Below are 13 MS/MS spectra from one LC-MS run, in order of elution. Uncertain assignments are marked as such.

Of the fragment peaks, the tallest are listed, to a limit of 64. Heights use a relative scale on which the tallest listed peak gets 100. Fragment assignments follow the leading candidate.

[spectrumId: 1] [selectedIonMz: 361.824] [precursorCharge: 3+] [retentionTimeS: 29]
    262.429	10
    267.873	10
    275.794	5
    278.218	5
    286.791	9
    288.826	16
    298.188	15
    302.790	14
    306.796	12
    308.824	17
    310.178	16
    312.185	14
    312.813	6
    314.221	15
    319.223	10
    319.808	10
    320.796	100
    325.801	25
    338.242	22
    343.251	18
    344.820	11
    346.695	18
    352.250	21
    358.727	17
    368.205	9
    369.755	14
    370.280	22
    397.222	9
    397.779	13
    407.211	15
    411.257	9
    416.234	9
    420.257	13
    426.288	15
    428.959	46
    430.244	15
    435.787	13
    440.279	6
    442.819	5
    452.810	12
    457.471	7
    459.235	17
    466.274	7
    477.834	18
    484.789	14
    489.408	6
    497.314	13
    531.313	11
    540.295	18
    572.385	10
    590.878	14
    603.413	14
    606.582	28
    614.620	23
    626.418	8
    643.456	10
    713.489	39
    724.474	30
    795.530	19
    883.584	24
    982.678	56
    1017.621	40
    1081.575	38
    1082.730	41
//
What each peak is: nothing assigned
Candidates, best first: no confident match

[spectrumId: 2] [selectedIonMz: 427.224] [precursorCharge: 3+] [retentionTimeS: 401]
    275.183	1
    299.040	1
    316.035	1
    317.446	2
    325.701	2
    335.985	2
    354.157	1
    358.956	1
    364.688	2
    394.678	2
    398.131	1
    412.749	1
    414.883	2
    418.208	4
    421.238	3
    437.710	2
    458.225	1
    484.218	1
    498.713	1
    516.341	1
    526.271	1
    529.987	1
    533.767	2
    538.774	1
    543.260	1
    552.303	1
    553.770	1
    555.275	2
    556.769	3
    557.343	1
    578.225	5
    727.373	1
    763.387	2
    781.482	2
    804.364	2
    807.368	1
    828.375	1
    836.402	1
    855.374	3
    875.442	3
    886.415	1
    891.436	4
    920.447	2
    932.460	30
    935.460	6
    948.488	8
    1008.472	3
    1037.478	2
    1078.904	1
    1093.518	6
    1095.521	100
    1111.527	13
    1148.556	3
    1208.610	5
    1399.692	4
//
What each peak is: nothing assigned
Candidates, best first: unidentified

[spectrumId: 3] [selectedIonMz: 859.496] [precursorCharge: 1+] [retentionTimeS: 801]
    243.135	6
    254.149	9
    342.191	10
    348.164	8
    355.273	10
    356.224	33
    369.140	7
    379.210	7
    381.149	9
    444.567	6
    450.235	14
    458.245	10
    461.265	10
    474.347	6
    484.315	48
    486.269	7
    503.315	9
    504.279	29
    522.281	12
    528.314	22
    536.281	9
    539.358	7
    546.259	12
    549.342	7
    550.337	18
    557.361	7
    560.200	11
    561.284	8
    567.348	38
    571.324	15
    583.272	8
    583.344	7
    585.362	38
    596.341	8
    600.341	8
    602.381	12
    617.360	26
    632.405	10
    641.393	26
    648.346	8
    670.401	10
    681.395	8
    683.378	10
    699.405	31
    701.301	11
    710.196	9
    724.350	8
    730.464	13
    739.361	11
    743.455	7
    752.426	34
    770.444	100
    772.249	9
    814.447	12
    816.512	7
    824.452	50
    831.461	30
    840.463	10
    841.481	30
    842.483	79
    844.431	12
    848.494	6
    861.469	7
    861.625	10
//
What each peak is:
504.279 → y5
617.360 → y6 +L
243.135 → b2 +EL
356.224 → b3 +L
484.315 → b4 +K
585.362 → b5 +T
699.405 → b6 +N
770.444 → b7 +A
486.269 → y5-H2O
600.341 → y6-NH3
567.348 → b5-H2O
681.395 → b6-H2O
752.426 → b7-H2O
557.361 → a5
841.481 → parent-H2O
355.273 → int(LLK)
Candidates, best first:
  ELLKTNAA (very high, 98%)

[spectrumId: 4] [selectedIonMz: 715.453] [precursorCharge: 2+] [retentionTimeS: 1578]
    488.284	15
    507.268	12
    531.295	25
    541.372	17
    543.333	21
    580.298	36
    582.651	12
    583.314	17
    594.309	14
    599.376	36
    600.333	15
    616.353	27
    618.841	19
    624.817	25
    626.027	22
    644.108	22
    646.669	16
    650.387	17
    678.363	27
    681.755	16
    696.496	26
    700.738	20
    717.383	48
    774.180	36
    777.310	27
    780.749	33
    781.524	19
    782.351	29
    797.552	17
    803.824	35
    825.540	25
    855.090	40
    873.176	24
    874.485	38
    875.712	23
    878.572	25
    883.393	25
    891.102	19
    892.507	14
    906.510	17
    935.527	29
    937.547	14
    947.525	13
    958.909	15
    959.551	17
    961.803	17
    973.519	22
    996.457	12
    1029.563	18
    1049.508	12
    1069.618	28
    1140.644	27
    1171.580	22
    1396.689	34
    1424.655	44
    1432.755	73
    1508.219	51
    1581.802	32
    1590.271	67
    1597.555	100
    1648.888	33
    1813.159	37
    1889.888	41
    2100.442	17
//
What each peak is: nothing assigned
Candidates, best first: unknown

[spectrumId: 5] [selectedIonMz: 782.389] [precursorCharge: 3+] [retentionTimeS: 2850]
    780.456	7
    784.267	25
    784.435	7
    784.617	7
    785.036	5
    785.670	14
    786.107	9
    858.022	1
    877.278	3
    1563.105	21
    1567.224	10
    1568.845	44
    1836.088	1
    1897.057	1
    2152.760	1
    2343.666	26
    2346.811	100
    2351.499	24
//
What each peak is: nothing assigned
Candidates, best first: unassigned

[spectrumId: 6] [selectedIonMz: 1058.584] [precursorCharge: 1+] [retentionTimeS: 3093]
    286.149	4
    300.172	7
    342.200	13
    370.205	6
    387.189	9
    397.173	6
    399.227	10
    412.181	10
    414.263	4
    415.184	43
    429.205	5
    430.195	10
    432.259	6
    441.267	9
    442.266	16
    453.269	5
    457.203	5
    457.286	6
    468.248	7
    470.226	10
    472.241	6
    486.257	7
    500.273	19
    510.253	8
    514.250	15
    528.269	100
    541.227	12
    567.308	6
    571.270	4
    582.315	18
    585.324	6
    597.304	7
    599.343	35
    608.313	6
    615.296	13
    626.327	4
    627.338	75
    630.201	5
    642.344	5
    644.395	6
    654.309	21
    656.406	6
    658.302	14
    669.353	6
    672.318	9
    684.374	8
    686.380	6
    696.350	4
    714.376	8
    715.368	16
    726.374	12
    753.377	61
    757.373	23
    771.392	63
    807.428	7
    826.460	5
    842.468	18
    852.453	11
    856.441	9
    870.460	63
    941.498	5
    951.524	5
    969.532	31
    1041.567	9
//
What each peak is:
644.395 → y7
415.184 → b4
528.269 → b5 +L
627.338 → b6 +V
714.376 → b7 +S
771.392 → b8 +G
870.460 → b9 +V
969.532 → b10 +V
510.253 → b5-H2O
753.377 → b8-H2O
852.453 → b9-H2O
951.524 → b10-H2O
387.189 → a4
500.273 → a5
599.343 → a6
686.380 → a7
842.468 → a9
342.200 → int(VEL)
441.267 → int(VELV)
Candidates, best first:
  GEVELVSGVVA (very high, 99%)

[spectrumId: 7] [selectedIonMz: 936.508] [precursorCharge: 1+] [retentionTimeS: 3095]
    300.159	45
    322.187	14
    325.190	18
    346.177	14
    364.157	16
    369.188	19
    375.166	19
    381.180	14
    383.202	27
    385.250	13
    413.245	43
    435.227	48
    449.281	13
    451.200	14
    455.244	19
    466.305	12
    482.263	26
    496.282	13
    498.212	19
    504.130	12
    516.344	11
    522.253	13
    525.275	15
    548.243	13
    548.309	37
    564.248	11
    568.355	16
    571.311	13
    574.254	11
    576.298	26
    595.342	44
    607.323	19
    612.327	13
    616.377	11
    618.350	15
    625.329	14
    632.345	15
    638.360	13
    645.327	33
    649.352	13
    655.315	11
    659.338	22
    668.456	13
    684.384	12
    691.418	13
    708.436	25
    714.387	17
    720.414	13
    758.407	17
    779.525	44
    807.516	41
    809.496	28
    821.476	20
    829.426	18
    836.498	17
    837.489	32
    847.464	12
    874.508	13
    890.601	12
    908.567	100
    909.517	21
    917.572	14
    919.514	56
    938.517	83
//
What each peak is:
300.159 → b3 +AEV
413.245 → b4 +L
576.298 → b5 +Y
847.464 → b8 +SLA
645.327 → b6-H2O
758.407 → b7-H2O
829.426 → b8-H2O
385.250 → a4
548.309 → a5
Candidates, best first:
  AEVLYSLAA (high, 90%)

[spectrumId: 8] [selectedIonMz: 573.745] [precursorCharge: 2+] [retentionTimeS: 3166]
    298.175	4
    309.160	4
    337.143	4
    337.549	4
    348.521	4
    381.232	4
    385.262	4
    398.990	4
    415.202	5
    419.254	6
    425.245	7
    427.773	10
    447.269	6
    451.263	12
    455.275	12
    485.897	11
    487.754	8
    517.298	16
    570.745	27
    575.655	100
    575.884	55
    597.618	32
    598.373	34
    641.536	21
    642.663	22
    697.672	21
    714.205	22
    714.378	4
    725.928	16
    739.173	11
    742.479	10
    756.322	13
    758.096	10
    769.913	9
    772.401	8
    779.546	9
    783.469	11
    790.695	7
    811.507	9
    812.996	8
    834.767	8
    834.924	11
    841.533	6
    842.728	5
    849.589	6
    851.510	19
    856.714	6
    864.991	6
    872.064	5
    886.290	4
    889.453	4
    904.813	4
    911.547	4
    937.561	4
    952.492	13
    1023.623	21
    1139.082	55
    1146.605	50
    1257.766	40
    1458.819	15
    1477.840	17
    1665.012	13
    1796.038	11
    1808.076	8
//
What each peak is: nothing assigned
Candidates, best first: unassigned

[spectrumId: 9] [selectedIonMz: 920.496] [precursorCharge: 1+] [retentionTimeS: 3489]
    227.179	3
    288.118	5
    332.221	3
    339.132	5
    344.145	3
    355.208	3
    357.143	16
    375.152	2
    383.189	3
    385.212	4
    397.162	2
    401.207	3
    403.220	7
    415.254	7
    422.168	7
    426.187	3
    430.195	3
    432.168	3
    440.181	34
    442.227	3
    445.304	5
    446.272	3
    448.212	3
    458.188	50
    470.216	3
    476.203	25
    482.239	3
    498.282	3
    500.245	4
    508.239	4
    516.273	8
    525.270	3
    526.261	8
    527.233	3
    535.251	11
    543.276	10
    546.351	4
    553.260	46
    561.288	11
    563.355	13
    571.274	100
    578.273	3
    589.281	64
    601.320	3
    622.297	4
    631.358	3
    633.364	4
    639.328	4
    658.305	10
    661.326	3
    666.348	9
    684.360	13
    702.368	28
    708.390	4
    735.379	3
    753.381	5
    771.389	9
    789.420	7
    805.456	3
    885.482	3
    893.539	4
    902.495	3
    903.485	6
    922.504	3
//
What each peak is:
332.221 → y3 +ISI
445.304 → y4 +I
546.351 → y5 +T
633.364 → y6 +S
805.456 → y8 +AT
288.118 → b3 +DAT
375.152 → b4 +S
476.203 → b5 +T
589.281 → b6 +I
702.368 → b7 +I
789.420 → b8 +S
357.143 → b4-H2O
458.188 → b5-H2O
571.274 → b6-H2O
684.360 → b7-H2O
771.389 → b8-H2O
448.212 → a5
561.288 → a6
902.495 → parent-H2O
903.485 → parent-NH3
227.179 → int(II)
403.220 → int(TSTI)
415.254 → int(STII)
Candidates, best first:
  DATSTIISI (very high, 98%)

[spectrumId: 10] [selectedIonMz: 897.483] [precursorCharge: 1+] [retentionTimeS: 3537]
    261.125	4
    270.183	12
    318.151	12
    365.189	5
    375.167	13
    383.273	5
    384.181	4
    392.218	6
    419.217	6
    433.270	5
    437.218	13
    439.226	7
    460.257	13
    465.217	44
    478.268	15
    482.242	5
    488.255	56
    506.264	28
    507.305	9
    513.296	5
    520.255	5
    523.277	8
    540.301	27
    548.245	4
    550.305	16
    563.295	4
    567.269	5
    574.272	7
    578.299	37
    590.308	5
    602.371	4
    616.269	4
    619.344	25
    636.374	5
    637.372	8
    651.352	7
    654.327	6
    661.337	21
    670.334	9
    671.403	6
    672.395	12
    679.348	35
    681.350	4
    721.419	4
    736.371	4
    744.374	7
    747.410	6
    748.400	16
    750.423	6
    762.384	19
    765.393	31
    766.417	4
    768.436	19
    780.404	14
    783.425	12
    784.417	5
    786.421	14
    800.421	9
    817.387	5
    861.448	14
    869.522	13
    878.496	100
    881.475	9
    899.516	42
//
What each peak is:
433.270 → y4
637.372 → y6 +GF
800.421 → y7 +Y
261.125 → b2 +PY
318.151 → b3 +G
465.217 → b4 +F
578.299 → b5 +L
679.348 → b6 +T
780.404 → b7 +T
619.344 → y6-H2O
661.337 → b6-H2O
762.384 → b7-H2O
437.218 → a4
550.305 → a5
651.352 → a6
Candidates, best first:
  PYGFLTTV (very high, 98%)

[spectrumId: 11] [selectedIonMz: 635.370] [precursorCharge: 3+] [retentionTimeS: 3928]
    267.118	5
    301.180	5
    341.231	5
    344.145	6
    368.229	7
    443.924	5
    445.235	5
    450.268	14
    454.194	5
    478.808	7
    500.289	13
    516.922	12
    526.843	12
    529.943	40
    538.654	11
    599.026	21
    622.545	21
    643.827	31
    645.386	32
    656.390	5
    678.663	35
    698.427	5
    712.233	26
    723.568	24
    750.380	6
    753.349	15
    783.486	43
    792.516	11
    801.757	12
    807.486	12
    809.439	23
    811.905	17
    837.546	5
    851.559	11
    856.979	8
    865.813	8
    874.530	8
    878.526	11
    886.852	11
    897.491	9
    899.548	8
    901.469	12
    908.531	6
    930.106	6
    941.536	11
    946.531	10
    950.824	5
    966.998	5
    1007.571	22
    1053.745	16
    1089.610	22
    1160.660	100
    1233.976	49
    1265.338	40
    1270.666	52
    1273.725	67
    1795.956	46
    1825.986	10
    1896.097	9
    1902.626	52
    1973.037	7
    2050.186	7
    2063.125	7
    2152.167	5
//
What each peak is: nothing assigned
Candidates, best first: unidentified

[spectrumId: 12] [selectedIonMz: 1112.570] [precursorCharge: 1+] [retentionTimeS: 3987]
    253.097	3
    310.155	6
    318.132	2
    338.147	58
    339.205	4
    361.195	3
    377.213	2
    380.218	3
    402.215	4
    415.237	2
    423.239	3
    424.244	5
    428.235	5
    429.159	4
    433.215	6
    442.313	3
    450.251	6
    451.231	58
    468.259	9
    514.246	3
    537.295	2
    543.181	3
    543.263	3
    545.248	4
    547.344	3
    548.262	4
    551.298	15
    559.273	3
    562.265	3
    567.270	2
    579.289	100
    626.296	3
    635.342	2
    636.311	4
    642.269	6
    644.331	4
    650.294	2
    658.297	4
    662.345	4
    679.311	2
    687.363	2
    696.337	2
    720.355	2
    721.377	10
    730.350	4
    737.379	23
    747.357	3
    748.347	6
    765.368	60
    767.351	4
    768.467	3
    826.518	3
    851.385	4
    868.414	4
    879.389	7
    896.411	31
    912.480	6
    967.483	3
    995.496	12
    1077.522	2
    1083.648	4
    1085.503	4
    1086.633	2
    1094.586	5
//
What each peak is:
912.480 → y7
338.147 → b3 +(ac)-SAH
451.231 → b4 +L
579.289 → b5 +Q
765.368 → b6 +W
896.411 → b7 +M
433.215 → b4-H2O
562.265 → b5-NH3
747.357 → b6-H2O
748.347 → b6-NH3
879.389 → b7-NH3
310.155 → a3
423.239 → a4
551.298 → a5
737.379 → a6
868.414 → a7
318.132 → int(WM)
428.235 → int(LQW)
450.251 → int(AHLQ)
545.248 → int(QWMV)
559.273 → int(LQWM)
Candidates, best first:
  (ac)-SAHLQWMVV (very high, 99%)

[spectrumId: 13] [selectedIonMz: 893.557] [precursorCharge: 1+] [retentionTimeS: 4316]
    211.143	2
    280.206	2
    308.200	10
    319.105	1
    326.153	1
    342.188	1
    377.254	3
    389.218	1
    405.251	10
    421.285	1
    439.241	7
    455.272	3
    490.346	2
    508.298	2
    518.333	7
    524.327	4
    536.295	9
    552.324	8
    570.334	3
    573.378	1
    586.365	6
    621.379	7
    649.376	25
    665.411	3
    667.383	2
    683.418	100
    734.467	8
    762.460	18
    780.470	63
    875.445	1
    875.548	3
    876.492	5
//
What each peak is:
586.365 → y5
683.418 → y6 +P
780.470 → y7 +P
211.143 → b2 +LP
308.200 → b3 +P
405.251 → b4 +P
518.333 → b5 +L
649.376 → b6 +M
762.460 → b7 +L
280.206 → a3
377.254 → a4
490.346 → a5
621.379 → a6
734.467 → a7
875.548 → parent-H2O
342.188 → int(PLM)
439.241 → int(PPLM)
455.272 → int(PLML)
536.295 → int(PPPLM)
552.324 → int(PPLML)
Candidates, best first:
  LPPPLMLL (very low, 30%)
  LPPPIMLI (very low, 30%)
  LPPPMIIL (very low, 30%)

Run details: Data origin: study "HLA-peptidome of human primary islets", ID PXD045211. The biological material was derived from Homo sapiens. Conditions of this sample: material: pancreatic islets; clinical group: non-diabetic donor; treatment: none (untreated); extract: HLA class I-bound peptides (W6/32 immunoprecipitation). Take into account that no protease digestion was applied to these peptides. Measured on timsTOF SCP.